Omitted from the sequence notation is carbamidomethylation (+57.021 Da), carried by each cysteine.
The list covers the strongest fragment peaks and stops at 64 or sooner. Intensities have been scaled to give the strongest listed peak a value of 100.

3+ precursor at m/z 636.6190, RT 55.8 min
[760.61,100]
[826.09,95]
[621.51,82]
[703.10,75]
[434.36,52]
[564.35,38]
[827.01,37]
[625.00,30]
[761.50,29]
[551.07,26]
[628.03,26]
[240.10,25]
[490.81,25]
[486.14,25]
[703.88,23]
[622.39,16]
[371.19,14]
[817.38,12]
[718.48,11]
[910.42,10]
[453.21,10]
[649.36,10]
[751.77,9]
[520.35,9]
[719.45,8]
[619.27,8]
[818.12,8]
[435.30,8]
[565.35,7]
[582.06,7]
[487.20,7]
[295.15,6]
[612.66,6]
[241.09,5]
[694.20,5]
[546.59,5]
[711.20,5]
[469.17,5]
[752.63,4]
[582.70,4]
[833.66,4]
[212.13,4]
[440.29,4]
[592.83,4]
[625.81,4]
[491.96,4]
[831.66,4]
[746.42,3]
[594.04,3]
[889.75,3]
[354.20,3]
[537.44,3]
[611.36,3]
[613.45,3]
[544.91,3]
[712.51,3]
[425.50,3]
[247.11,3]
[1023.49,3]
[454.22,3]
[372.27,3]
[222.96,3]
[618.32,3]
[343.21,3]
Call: EQMDYNFIREEFMR, confident
Mods: none; Chemical formula: C83H122N22O26S2; Calculated monoisotopic mass: 1906.8342 Da; Backbone bonds with an ion: 9 of 13; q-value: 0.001; Protein: Uncharacterized protein (Tb11.01.6285, Q381W9); Position in protein: 34-47; Precursor neutral mass: 1906.835 Da; Order taken from the database: E1-Q2, F12-R14
Marked peaks: [(240.10, "b2-H2O"), (371.19, "b3-H2O"), (372.27, "b3-H2O iso1"), (434.36, "y6 2+"), (453.21, "y3"), (454.22, "y3 iso1"), (486.14, "b4-H2O"), (490.81, "y7 2+"), (551.07, "y12 3+"), (564.35, "y8 2+"), (621.51, "y9 2+"), (649.36, "b5-H2O"), (703.10, "y10 2+"), (711.20, "y5"), (760.61, "y11 2+"), (826.09, "y12 2+"), (910.42, "b7-H2O")]

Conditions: Derived from Trypanosoma brucei brucei TREU927. Experimental condition: strain: TREU927; material: affinity-purified mitoribosomal small subunit assembly intermediate. Proteins were proteolysed with trypsin. Acquisition was done on LTQ Orbitrap Elite. Fragment m/z values are accurate only to about 0.5.